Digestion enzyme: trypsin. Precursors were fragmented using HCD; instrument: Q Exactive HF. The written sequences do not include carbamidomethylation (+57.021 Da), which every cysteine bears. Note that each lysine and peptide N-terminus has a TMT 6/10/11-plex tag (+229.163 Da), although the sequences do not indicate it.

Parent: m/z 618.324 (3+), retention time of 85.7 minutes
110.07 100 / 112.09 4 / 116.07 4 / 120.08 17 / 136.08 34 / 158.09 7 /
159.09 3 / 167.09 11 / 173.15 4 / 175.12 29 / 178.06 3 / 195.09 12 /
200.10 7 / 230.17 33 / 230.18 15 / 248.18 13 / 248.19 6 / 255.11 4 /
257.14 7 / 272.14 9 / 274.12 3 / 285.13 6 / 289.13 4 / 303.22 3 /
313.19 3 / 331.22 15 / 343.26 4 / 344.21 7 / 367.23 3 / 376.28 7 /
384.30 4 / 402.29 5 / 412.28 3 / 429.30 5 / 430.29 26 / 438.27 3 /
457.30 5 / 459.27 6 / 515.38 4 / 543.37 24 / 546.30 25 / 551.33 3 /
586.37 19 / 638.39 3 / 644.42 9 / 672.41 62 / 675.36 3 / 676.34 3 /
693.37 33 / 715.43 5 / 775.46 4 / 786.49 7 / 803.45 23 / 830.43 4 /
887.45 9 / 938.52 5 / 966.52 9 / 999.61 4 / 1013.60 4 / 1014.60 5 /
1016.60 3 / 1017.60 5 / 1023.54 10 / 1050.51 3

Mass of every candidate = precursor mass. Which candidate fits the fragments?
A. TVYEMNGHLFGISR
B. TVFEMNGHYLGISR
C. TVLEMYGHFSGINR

Answer: C

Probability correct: 99%
Annotation: {"110.07": "immonium H", "112.09": "immonium R-NH3", "120.08": "immonium F", "136.08": "immonium Y", "158.09": "y1-NH3", "167.09": "int GH-CO", "175.12": "y1", "195.09": "int GH", "230.17": "whole tag", "257.14": "int HF-CO", "272.14": "y2-NH3", "285.13": "int HF", "303.22": "a1", "331.22": "b1", "402.29": "a2", "412.28": "b2-H2O", "430.29": "b2", "459.27": "y4", "515.38": "a3", "543.37": "b3", "546.30": "y5", "644.42": "a4", "672.41": "b4", "675.36": "y6-H2O", "676.34": "y6-NH3", "693.37": "y6", "775.46": "a5", "803.45": "b5", "830.43": "y7", "887.45": "y8", "938.52": "a6", "966.52": "b6", "1023.54": "b7", "1050.51": "y9"}